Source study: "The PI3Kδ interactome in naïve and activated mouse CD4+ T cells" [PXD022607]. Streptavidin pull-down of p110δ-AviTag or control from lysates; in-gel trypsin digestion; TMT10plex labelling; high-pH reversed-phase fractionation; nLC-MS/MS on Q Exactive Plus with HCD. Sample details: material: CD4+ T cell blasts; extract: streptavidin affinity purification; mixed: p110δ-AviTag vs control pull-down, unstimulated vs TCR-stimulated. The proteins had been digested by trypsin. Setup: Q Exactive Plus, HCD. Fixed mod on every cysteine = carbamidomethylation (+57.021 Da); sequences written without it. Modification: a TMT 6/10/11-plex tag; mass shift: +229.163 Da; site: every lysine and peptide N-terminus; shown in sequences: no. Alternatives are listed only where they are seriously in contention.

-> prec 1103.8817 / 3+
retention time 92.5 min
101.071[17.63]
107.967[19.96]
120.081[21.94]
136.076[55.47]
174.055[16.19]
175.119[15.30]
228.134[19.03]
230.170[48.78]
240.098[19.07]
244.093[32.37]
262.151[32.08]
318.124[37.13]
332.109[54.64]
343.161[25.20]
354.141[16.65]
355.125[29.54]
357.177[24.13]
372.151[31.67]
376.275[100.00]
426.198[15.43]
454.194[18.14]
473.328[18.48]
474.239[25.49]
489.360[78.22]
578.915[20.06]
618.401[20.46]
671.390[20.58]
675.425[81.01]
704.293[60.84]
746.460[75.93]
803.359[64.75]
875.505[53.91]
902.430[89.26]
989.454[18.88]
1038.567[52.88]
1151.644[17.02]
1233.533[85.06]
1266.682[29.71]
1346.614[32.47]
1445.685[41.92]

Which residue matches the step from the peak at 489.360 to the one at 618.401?
Gap of 129.041 observed, consistent with residue mass 129.043 for glutamate (E).

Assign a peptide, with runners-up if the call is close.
{"EN(deam)DDVVSEDLVQQDVQDLYEAGELK": 0.95}

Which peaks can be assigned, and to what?
376.275: y1; 902.430: b6; 1233.533: b9; 675.425: y4; 489.360: y2; 746.460: y5; 803.359: b5; 704.293: b4; 136.076: immonium Y; 332.109: internal-SED; 875.505: y6; 1038.567: y7; 230.170: cleaved tag; 1445.685: b11; 1346.614: b10; 244.093: internal-QD; 372.151: internal-QQD; 1266.682: y9; 474.239: b2; 343.161: internal-QDV; 357.177: internal-QDL; 618.401: y3; 228.134: internal-VQ; 989.454: b7; 101.071: immonium Q; 1151.644: y8

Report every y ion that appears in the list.
y1, y2, y3, y4, y5, y6, y7, y8 and y9.

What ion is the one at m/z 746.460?
The peak at m/z 746.460 belongs to y5, i.e. the last 5 residues (AGELK), charge 1+.